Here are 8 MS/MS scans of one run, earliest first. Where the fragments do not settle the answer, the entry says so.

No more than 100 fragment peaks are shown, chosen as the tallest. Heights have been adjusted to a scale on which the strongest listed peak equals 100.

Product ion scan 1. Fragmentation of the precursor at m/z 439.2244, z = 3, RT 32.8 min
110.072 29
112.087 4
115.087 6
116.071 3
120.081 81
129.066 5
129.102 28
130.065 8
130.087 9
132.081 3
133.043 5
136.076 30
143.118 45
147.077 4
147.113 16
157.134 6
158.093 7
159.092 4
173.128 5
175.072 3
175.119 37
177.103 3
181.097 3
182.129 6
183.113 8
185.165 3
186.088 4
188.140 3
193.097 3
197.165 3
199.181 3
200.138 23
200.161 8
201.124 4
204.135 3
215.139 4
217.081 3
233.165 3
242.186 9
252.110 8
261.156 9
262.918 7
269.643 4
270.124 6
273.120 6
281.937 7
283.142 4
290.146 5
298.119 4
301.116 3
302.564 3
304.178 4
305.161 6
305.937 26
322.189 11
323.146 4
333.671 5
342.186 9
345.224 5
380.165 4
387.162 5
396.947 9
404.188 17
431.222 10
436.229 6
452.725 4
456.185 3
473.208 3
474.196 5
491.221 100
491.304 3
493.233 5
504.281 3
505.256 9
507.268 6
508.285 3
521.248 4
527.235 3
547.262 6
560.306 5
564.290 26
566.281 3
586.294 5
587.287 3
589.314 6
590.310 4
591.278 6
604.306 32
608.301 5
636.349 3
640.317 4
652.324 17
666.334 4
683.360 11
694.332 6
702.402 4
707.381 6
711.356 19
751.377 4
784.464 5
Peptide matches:
1. ALHNAGFLSNDR isolated at M+1	0.99
Elemental formula: C56H87N19O18; Bonds covered: 9 of 11; Organism: Tenebrio molitor; Residues whose order the peaks leave open: A1-H3
Labelled peaks:
175.119: y1
290.146: y2
404.188: y3
491.221: y4
604.306: y5
751.377: y6
322.189: b3
436.229: b4
507.268: b5
564.290: b6
711.356: b7
158.093: y1-NH3
273.120: y2-NH3
387.162: y3-NH3
473.208: y4-H2O
474.196: y4-NH3
586.294: y5-H2O
304.178: b3-H2O
547.262: b6-NH3
694.332: b7-NH3
157.134: a2
683.360: a7
129.066: internal AG
173.128: internal LS-CO
183.113: internal LS-H2O
186.088: internal NA
201.124: internal LS
252.110: internal HN
323.146: internal HNA
110.072: imm(H)
112.087: imm(R-NH3)
120.081: imm(F)

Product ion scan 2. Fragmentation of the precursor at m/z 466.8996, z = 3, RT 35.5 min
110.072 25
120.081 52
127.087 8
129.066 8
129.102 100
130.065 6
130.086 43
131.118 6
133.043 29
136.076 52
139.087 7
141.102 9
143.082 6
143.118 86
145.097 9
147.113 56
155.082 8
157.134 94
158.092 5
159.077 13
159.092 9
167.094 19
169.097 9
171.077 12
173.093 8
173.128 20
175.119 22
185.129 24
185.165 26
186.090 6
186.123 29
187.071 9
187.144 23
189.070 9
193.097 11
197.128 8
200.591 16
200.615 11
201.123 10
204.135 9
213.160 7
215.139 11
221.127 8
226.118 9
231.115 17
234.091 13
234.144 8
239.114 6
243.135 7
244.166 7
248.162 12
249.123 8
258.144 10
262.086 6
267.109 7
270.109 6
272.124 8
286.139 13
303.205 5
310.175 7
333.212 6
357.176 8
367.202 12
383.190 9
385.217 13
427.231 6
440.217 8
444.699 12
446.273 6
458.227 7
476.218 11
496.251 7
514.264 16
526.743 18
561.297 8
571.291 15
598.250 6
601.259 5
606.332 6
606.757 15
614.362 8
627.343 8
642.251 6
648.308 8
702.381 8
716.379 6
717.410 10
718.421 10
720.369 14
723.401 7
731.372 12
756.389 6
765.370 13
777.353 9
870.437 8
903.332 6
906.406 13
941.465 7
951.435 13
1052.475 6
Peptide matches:
1. [Carbamidomethyl]-IDATANELEHTK	0.65
2. ID[Carbamidomethyl]ATANELEHTK	0.05
These differ only in where the modification sits.
Labelled peaks (first sequence):
147.113: y1
248.162: y2
385.217: y3
514.264: y4
627.343: y5
756.389: y6
870.437: y7
941.465: y8
286.139: b2
357.176: b3
458.227: b4
129.102: y1-H2O
130.086: y1-NH3
367.202: y3-H2O
496.251: y4-H2O
249.123: y4-NH3²⁺
440.217: b4-H2O
143.118: a1
258.144: a2
110.072: imm(H)

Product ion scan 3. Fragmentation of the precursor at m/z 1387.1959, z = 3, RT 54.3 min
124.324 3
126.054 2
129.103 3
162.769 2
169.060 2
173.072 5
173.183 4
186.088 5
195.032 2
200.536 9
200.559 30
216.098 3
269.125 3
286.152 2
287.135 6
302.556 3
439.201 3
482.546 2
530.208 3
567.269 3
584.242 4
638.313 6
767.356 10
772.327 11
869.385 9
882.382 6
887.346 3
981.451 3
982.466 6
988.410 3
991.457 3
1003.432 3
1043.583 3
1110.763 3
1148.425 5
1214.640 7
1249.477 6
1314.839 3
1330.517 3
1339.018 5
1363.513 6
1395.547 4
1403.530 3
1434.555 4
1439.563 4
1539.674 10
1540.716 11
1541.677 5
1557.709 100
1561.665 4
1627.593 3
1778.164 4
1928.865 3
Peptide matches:
1. ANTC[Carbamidomethyl]TGSTDC[Carbamidomethyl]NTAQ[Deamidated]TC[Carbamidomethyl]TNSKDC[Carbamidomethyl]FEANTC[Carbamidomethyl]TDSTNC[Carbamidomethyl]YK	0.35
2. ANTC[Carbamidomethyl]TGSTDC[Carbamidomethyl]NTAQTC[Carbamidomethyl]TN[Deamidated]SKDC[Carbamidomethyl]FEANTC[Carbamidomethyl]TDSTNC[Carbamidomethyl]YK	0.20
3. ANTC[Carbamidomethyl]TGSTDC[Carbamidomethyl]N[Deamidated]TAQTC[Carbamidomethyl]TNSKDC[Carbamidomethyl]FEANTC[Carbamidomethyl]TDSTNC[Carbamidomethyl]YK	0.20
4. ANTC[Carbamidomethyl]TGSTDC[Carbamidomethyl]NTAQTC[Carbamidomethyl]TNSKDC[Carbamidomethyl]FEANTC[Carbamidomethyl]TDSTNC[Carbamidomethyl]YK isolated at M+1	0.10
A deamidated peptide is hard to tell from a heavier isotope of the unmodified one.
Labelled peaks (first sequence):
584.242: y4
772.327: y6
887.346: y7
988.410: y8
1148.425: y9
1249.477: y10
1363.513: y11
1434.555: y12
1339.018: y22²⁺
1403.530: y23²⁺
1778.164: y30²⁺
186.088: b2
287.135: b3
129.103: y1-H2O
1330.517: y22-NH3²⁺
169.060: b2-NH3
269.125: b3-H2O
530.208: b5-H2O

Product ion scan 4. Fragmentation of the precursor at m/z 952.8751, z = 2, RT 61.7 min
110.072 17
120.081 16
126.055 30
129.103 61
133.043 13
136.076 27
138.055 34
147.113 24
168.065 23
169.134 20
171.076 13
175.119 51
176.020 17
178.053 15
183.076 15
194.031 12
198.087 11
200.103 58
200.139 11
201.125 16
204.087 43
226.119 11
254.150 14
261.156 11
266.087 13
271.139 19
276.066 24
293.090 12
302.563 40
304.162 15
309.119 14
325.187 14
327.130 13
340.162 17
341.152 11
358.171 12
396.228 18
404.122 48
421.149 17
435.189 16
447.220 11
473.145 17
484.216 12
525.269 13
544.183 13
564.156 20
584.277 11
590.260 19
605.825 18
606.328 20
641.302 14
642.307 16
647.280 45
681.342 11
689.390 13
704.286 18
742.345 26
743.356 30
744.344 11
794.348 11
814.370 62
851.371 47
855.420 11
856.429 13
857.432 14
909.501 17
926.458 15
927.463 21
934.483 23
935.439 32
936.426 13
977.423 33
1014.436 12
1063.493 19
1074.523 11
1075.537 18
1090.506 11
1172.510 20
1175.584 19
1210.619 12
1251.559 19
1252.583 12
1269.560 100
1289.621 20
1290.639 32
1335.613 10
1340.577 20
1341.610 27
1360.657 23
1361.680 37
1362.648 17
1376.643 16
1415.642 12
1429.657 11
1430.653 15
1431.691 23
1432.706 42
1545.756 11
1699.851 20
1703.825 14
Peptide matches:
1. C[Carbamidomethyl]DQC[Carbamidomethyl]APGTYGFGPEGC[Carbamidomethyl]K isolated at M+1	0.99
Elemental formula: C78H114N22O28S3; Bonds covered: 11 of 16; Organism: Tenebrio molitor; Residues whose order the peaks leave open: C1-D2, G7-T8, P13-C16
Labelled peaks:
147.113: y1
590.260: y5
647.280: y6
794.348: y7
851.371: y8
1014.436: y9
1172.510: y11
1269.560: y12
1340.577: y13
276.066: b2
404.122: b3
564.156: b4
129.103: y1-H2O
1251.559: y12-H2O
133.043: a1
226.119: internal APG
120.081: imm(F)
136.076: imm(Y)

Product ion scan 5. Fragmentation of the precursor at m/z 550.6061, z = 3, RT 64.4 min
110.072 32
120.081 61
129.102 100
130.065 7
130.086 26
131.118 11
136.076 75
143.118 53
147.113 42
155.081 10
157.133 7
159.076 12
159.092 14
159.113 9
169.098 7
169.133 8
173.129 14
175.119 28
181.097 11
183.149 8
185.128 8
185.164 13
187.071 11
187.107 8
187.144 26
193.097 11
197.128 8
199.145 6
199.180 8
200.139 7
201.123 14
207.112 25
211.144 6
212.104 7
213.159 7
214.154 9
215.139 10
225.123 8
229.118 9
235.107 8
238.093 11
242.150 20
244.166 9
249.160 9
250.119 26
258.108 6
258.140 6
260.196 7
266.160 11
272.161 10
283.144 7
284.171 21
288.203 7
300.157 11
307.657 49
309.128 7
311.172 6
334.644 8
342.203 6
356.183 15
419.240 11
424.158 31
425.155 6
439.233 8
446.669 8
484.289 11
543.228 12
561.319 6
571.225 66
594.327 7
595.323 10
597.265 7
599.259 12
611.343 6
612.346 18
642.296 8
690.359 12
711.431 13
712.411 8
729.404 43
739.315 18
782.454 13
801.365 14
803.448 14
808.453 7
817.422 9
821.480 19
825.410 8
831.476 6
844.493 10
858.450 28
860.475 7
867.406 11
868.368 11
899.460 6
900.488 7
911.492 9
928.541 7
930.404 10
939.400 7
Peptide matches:
1. [Carbamyl]-GHADFPAEAVQSIHK	0.85
Elemental formula: C72H108N22O23; Bonds covered: 12 of 14; Organism: Tenebrio molitor; Residues whose order the peaks leave open: G1-H2, S12-I13
Labelled peaks:
147.113: y1
284.171: y2
484.289: y4
612.346: y5
782.454: y7
911.492: y8
238.093: b2
309.128: b3
424.158: b4
571.225: b5
334.644: b6²⁺
739.315: b7
868.368: b8
939.400: b9
129.102: y1-H2O
130.086: y1-NH3
266.160: y2-H2O
594.327: y5-H2O
595.323: y5-NH3
543.228: a5
825.410: parent²⁺
300.157: internal EAV
110.072: imm(H)
120.081: imm(F)

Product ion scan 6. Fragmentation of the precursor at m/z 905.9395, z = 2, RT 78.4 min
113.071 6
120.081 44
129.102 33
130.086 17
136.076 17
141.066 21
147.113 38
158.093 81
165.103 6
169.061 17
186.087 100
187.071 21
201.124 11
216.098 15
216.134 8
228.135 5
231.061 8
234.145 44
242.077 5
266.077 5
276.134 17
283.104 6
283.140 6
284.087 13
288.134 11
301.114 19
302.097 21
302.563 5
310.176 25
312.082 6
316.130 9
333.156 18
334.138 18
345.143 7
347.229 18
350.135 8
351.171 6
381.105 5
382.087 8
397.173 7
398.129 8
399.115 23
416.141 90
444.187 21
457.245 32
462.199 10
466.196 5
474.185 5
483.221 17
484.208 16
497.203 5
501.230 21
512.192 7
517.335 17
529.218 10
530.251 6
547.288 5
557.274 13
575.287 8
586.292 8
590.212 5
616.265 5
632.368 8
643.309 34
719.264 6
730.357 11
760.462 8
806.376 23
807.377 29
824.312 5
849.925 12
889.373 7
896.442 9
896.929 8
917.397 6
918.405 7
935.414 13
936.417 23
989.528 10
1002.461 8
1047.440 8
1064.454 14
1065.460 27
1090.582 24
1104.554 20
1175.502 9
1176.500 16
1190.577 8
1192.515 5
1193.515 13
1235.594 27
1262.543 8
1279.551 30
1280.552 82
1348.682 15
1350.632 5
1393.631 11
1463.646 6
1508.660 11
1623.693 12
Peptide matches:
1. EGFQLMDNDKDGIISK isolated at M+1	0.99
Elemental formula: C77H124N20O28S; Bonds covered: 12 of 15; Organism: Tenebrio molitor; Residues whose order the peaks leave open: E1-G2, N8-D9, G12-I13
Labelled peaks:
147.113: y1
234.145: y2
347.229: y3
517.335: y5
632.368: y6
760.462: y7
989.528: y9
1104.554: y10
1235.594: y11
1348.682: y12
187.071: b2
334.138: b3
462.199: b4
575.287: b5
1463.646: b13
129.102: y1-H2O
130.086: y1-NH3
216.134: y2-H2O
730.357: y13-NH3²⁺
169.061: b2-H2O
316.130: b3-H2O
444.187: b4-H2O
557.274: b5-H2O
547.288: a5
896.442: parent-H2O²⁺
896.929: parent-NH3²⁺
333.156: internal GFQ
120.081: imm(F)

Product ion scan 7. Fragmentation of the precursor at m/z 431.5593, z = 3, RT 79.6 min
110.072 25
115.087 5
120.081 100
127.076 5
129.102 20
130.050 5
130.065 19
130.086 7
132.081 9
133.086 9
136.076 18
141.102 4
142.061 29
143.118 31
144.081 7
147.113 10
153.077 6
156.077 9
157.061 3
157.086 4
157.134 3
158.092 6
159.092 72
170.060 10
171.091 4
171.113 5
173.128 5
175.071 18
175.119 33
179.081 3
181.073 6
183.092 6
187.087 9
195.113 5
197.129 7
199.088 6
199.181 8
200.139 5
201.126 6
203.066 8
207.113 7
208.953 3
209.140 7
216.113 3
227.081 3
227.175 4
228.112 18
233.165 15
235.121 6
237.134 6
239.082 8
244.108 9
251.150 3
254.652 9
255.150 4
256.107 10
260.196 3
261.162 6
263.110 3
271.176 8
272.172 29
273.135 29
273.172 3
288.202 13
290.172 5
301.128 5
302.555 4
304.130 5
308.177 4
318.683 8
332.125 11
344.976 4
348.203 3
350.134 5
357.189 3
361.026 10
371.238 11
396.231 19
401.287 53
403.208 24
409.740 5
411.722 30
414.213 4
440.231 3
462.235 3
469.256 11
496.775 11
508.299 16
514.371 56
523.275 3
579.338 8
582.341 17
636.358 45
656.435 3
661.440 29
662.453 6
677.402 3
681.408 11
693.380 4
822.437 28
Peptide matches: none found

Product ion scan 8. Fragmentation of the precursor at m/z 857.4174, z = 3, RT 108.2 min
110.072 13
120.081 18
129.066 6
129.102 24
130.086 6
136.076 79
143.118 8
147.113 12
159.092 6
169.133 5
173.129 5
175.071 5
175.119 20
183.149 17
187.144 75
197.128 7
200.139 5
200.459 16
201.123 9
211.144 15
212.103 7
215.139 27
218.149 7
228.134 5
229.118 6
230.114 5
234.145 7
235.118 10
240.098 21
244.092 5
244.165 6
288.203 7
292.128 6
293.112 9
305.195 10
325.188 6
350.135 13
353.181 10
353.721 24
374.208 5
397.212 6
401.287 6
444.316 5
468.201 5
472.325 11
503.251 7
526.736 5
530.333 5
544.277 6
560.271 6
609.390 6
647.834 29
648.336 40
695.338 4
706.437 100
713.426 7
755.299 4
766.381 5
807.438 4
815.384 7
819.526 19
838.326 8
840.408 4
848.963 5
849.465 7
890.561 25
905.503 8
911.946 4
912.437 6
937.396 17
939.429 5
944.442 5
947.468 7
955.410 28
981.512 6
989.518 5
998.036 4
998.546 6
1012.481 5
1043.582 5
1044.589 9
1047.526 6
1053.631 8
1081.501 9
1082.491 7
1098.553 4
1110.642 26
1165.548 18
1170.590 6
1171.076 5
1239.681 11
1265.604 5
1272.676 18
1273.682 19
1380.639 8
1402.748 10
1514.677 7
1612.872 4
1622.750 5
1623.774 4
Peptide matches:
1. TLSSSAEASLEIDALHEGVDFYSK isolated at M+1	0.99
Elemental formula: C112H173N27O42; Bonds covered: 13 of 23; Organism: Tenebrio molitor; Residues whose order the peaks leave open: T1-L2, A6-A8, S9-L10, E11-I12, A14-L15, G18-D20
Labelled peaks:
147.113: y1
234.145: y2
397.212: y3
544.277: y4
815.384: y7
944.442: y8
1081.501: y9
1265.604: y11
1380.639: y12
1622.750: y14
911.946: y16²⁺
1047.526: y19²⁺
215.139: b2
947.468: b10
129.102: y1-H2O
130.086: y1-NH3
1082.491: y20-NH3²⁺
197.128: b2-H2O
187.144: a2
110.072: imm(H)
120.081: imm(F)
136.076: imm(Y)

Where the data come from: The sample analysed here came from Tenebrio molitor. Recorded for this sample: material: ovary; time: 1 days post-eclosion. Proteolytic enzyme: trypsin. Note that the data were acquired on Q Exactive HF with HCD fragmentation.